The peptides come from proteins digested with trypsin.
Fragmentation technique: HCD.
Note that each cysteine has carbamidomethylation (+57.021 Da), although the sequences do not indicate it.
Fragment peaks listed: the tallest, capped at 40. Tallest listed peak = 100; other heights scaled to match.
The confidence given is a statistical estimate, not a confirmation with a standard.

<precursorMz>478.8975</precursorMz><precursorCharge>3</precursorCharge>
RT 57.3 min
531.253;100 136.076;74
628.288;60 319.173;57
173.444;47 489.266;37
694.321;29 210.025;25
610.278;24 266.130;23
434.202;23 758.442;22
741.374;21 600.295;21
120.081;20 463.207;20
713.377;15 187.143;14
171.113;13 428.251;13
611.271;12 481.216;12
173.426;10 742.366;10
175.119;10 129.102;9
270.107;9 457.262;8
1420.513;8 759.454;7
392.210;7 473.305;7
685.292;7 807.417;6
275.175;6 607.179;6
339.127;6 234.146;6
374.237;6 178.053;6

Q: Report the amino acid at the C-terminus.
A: Arginine, symbol R.

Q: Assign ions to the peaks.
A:
- 175.119: y1+ +R
- 319.173: y3+ +GS
- 434.202: y4+ +D
- 531.253: y5+ +P
- 266.130: y5++
- 694.321: y6+ +Y
- 481.216: b5+
- 628.288: b6+ +F
- 741.374: b7+ +I
- 463.207: b5-H2O+
- 610.278: b6-H2O+
- 600.295: a6+
- 713.377: a7+
- 270.107: int(PDG)
- 120.081: imm. F
- 136.076: imm. Y

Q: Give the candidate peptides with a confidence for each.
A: HGQGTFIYPDGSR - high, 99%